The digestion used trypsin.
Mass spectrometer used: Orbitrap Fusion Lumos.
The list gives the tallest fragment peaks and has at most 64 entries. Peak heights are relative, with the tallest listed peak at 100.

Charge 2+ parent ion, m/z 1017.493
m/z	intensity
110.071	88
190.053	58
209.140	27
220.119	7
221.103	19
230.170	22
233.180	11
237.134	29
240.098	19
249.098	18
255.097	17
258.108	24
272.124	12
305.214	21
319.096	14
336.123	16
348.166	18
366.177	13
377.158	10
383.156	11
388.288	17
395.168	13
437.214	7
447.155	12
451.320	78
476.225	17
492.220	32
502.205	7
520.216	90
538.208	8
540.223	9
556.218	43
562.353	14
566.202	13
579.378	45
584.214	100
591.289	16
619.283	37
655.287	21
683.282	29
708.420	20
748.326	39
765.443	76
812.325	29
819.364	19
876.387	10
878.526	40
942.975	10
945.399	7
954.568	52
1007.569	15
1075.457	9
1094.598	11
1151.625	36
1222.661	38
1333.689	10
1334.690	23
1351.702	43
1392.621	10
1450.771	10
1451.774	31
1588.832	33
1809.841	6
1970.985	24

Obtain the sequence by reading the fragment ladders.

Precursor m/z = 1017.493, charge = 2+, neutral mass = 2032.971 Da.

y series from the C-terminal end, starting value H2O + H+ (19.018):
y1 451.320: +432.302 = K(+304.21)
y2 579.378: +128.058 = Q
y3 708.420: +129.042 = E
y4 765.443: +57.023 = G
y5 878.526: +113.083 = L/I
y6 1007.569: +129.043 = E
y7 1094.598: +87.029 = S
y8 1151.625: +57.027 = G
y9 1222.661: +71.036 = A
y10 1351.702: +129.041 = E
y11 1450.771: +99.069 = V
Going from the last y ion to the whole peptide (MH+): 583.21 = a stretch of undetermined residues

For the b series, read from the N-terminus and start from a proton (1.007):
b1 190.053: +189.046 = M(+15.99) with the terminal +42.01
b2 319.096: +129.043 = E
b3 447.155: +128.059 = Q
b4 584.214: +137.059 = H
b5 683.282: +99.068 = V
b6 812.325: +129.043 = E

The matched peptide reads (ac)-M(ox)EQHVEAGSELGEQK(tmtpro) and has a calculated mass of 2032.970 Da. Telling L from I takes more than these masses.

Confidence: 0.99
Peak identities: immonium H at 110.071, b1 at 190.053, internal HV-CO at 209.140, internal HV at 237.134, internal EQ-H2O at 240.098, b2-CH4SO at 255.097, internal EQ at 258.108, tag ion at 305.214, b2 at 319.096, internal HVE-H2O at 348.166, internal HVE at 366.177, internal EQH-H2O at 377.158, b3-CH4SO at 383.156, internal EQH at 395.168, internal HVEA at 437.214, b3 at 447.155, y1 at 451.320, b4-CH4SO at 520.216, a4 at 556.218, y2-NH3 at 562.353, b4-H2O at 566.202, y2 at 579.378, b4 at 584.214, b5-CH4SO at 619.283, a5 at 655.287, b5 at 683.282, y3 at 708.420, b6-CH4SO at 748.326, y4 at 765.443, b6 at 812.325, b7-CH4SO at 819.364, b8-CH4SO at 876.387, y5 at 878.526, y6 at 1007.569, y7 at 1094.598, y8 at 1151.625, y9 at 1222.661, y10-H2O at 1333.689, y10 at 1351.702, y11 at 1450.771